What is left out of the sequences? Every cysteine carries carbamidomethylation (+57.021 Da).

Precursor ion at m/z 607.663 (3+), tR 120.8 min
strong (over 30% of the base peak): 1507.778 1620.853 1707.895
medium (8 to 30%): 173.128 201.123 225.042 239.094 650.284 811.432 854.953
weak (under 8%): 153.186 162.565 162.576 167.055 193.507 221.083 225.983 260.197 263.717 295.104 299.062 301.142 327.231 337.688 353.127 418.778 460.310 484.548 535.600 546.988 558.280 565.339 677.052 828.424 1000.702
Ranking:
  LSLGGERLDFSADSLLK (confidence 0.90)
Modified residues: none
Formula: C80H133N21O27
Intensity explained: 62%
Cleavages seen: 5 of 16
Protein match: Glial fibrillary acidic protein (LOC113047237, A0A6P6JXJ1)
Position in protein: 55-71
Observed mass: 1819.967 Da
What each peak is: 173.128 a2, 201.123 b2, 260.197 y2, 460.310 y4, 1507.778 y14, 1620.853 y15, 1707.895 y16

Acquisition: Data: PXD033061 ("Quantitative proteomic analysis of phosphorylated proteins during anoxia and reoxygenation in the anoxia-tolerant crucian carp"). The biological source of the sample is Carassius carassius. Conditions of this sample: material: brain; extract: phosphopeptides (TiO2 enrichment). The proteins had been digested by trypsin. The mass spectrometer used for acquisition was Q Exactive.